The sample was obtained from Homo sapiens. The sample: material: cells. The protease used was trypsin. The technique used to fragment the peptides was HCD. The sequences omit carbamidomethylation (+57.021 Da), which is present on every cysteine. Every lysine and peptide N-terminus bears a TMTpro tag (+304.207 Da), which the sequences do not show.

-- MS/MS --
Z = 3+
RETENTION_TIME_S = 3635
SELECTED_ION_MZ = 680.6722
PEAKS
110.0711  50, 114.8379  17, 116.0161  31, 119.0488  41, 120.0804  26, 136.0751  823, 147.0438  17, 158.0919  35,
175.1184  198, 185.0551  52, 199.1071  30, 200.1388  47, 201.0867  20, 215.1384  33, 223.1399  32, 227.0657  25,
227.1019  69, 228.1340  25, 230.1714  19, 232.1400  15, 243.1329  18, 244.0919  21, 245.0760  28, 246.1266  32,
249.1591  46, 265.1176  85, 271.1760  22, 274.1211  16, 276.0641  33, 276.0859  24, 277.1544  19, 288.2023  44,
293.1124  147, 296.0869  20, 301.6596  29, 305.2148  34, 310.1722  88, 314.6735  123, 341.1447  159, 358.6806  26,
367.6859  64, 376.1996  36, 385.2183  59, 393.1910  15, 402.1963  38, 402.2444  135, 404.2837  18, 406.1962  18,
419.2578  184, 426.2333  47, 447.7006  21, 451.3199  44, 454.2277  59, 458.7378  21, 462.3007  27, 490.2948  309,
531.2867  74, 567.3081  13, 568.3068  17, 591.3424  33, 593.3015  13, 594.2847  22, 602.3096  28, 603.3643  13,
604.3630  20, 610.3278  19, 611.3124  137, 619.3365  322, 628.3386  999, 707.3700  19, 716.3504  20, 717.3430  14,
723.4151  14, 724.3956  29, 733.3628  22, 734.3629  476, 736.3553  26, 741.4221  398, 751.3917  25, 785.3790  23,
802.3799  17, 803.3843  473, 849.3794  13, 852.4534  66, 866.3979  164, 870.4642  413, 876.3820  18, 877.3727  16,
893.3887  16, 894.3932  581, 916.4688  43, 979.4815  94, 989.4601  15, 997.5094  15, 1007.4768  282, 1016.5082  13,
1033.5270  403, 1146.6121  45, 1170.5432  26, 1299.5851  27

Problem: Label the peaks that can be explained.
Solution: {"imm. Y": 136.0751, "y1-NH3": 158.0919, "y1": 175.1184, "internal PE-CO": 199.1071, "internal NI-CO": 200.1388, "internal AE": 201.0867, "internal EL-CO": 215.1384, "internal ED-H2O": 227.0657, "internal PE": 227.1019, "internal NI": 228.1340, "internal EL": 243.1329, "internal EN": 244.0919, "internal ED": 245.0760, "internal CL-CO": 246.1266, "internal LY-CO": 249.1591, "internal YE-CO": 265.1176, "y2-NH3": 271.1760, "internal CL": 274.1211, "internal DC": 276.0641, "internal LY": 277.1544, "y2": 288.2023, "internal YE": 293.1124, "intact tag": 305.2148, "y5 2+": 314.6735, "internal PEN": 341.1447, "y3-NH3": 385.2183, "y3": 402.2444, "internal LYE": 406.1962, "b1": 419.2578, "internal LPEN": 454.2277, "a2": 462.3007, "b2": 490.2948, "y4": 531.2867, "a3": 591.3424, "b3-NH3": 602.3096, "y5-H2O": 610.3278, "y5-NH3": 611.3124, "b3": 619.3365, "y5": 628.3386, "b4-H2O": 716.3504, "b4-NH3": 717.3430, "y6-H2O": 723.4151, "y6-NH3": 724.3956, "b4": 734.3629, "y6": 741.4221, "y13-H2O 2+": 802.3799, "y7-H2O": 852.4534, "a5": 866.3979, "y7": 870.4642, "b5-H2O": 876.3820, "b5-NH3": 877.3727, "b5": 894.3932, "a6": 979.4815, "b6-H2O": 989.4601, "b6": 1007.4768, "y8-NH3": 1016.5082, "y8": 1033.5270, "y9": 1146.6121, "b7": 1170.5432, "b8": 1299.5851}

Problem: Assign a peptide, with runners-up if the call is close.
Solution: NAEDCLYELPENIR - confident

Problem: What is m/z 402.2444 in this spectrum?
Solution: That's y3 at m/z 402.2444, in other words the last 3 residues (NIR), charge 1+.

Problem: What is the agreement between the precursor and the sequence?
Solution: Theoretical m/z = 680.6724, thus error = -0.3 ppm.

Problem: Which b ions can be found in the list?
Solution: b1, b2, b3, b4, b5, b6, b7 and b8.

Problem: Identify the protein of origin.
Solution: Splicing factor C9orf78 (C9orf78, Q9NZ63), residues 141 to 154.